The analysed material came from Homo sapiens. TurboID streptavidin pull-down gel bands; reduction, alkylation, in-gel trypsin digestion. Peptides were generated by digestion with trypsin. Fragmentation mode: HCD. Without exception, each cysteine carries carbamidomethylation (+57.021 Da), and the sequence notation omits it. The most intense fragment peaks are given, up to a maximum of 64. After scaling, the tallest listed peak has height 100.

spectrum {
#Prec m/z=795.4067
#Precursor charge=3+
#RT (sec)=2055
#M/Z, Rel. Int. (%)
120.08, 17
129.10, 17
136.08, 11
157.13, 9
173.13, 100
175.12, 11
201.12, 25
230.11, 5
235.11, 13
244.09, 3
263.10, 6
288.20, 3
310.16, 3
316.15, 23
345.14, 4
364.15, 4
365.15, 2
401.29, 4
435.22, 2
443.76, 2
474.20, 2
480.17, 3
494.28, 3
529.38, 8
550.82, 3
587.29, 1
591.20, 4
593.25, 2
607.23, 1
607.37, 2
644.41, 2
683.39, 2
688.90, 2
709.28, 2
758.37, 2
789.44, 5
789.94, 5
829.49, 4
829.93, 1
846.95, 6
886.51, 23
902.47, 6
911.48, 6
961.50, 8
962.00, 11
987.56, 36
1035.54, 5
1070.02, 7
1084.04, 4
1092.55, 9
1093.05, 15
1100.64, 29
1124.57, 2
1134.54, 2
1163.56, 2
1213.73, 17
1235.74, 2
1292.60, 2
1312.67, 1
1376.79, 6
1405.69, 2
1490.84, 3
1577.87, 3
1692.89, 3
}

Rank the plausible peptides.
TVDFTQDSNYLLTGGQDKLLR (0.99)

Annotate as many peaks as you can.
mz,ion
120.08,imm F
136.08,imm Y
173.13,a2+
175.12,y1+
201.12,b2+
230.11,int. TQ
235.11,int. DF-CO
244.09,int. QD
263.10,int. DF
288.20,y2+
316.15,b3+
345.14,int. TQD
364.15,int. DFT
365.15,int. SNY
401.29,y3+
443.76,y8++
480.17,int. DSNY
494.28,y9++
529.38,y4+
550.82,y10++
607.37,y11++
644.41,y5+
688.90,y12++
789.44,y14++
789.94,y14++ isotope
829.49,y7+
846.95,y15++
886.51,y8+
902.47,y16-NH3++
961.50,y17++
962.00,y17++ isotope
987.56,y9+
1084.04,y19-NH3++
1092.55,y19++
1093.05,y19++ isotope
1100.64,y10+
1213.73,y11+
1376.79,y12+
1490.84,y13+
1577.87,y14+
1692.89,y15+